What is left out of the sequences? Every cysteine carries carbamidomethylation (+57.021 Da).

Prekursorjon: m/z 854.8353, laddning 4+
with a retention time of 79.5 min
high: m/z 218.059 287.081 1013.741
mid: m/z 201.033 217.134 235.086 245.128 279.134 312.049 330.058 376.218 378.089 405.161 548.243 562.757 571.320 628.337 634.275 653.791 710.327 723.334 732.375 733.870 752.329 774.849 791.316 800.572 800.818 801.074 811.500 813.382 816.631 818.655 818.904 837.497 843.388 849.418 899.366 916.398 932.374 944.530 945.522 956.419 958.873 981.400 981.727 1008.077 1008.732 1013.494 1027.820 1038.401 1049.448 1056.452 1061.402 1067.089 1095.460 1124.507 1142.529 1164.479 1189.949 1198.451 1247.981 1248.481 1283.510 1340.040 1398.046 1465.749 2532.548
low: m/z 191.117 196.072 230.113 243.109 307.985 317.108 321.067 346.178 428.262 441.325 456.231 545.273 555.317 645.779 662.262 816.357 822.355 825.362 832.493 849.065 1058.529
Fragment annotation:
218.059: b2
346.178: PFT internal
376.218: y3
378.089: b3
405.161: CPF internal
545.273: PFTQA internal
548.243: HIHC internal
562.757: y10^2+
752.329: y6
791.316: y13^2+
800.572: y26^4+
800.818: y26^4+ iso1
801.074: y26^4+ iso2
916.398: y15^2+
932.374: y23^3+
956.419: y8
981.400: y24^3+
981.727: y24^3+ iso1
1013.741: y25^3+
1038.401: y17^2+
1067.089: y26^3+
1124.507: y10
1189.949: y19-NH3^2+
1198.451: y19^2+
1247.981: y20^2+
1248.481: y20^2+ iso1
1283.510: y21^2+
1398.046: y23^2+
Assignment: GCCPFTQAVCCEDHIHCCPAGFTCDTQK
Estimated confidence: 99%
Modified residues: only the fixed ones; Elemental formula: C137H206N42O47S7; Monoisotopic mass: 3415.3066 Da; Intensity explained: 42%; Cleavages seen: 14 of 27; Taxon: Homo sapiens; Neutral mass: 3415.312 Da; Order taken from the database: G1-C2, T6-Q7, E12-D13, H14-I15, H16-C18, P19-A20, G21-F22, T23-D25, T26-K28

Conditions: In terms of species, the sample is from Homo sapiens. The sample: material: cell lysate tryptic digest; method: 1D RP UHPLC-MS/MS, 180 min gradient. Note that fragmentation was by HCD.